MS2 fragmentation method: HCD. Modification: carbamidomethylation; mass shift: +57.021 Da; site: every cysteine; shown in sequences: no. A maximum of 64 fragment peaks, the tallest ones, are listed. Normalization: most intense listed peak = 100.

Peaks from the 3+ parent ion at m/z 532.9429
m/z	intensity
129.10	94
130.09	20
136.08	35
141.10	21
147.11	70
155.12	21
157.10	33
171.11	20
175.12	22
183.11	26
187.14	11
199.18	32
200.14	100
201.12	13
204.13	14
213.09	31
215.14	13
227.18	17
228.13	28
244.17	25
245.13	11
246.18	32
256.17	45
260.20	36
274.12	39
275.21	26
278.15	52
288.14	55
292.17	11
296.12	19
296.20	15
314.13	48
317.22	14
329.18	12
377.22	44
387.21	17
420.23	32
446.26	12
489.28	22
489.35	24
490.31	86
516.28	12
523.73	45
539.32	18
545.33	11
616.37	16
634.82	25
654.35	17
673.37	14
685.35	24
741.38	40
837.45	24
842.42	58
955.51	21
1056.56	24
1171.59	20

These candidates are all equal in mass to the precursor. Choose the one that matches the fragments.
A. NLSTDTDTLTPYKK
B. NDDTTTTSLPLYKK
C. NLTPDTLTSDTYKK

Chosen: C (NLTPDTLTSDTYKK).

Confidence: 0.99
Explained peaks: {"y1-H2O+": 129.10, "y1-NH3+": 130.09, "immonium Y": 136.08, "y1+": 147.11, "a2+": 200.14, "b2+": 228.13, "y2+": 275.21, "internal TPD-H2O": 296.12, "internal TPD": 314.13, "b3+": 329.18, "y4+": 539.32, "y11++": 634.82, "y5+": 654.35, "y12++": 685.35, "y6+": 741.38, "y7+": 842.42, "y8+": 955.51, "y9+": 1056.56, "y10+": 1171.59}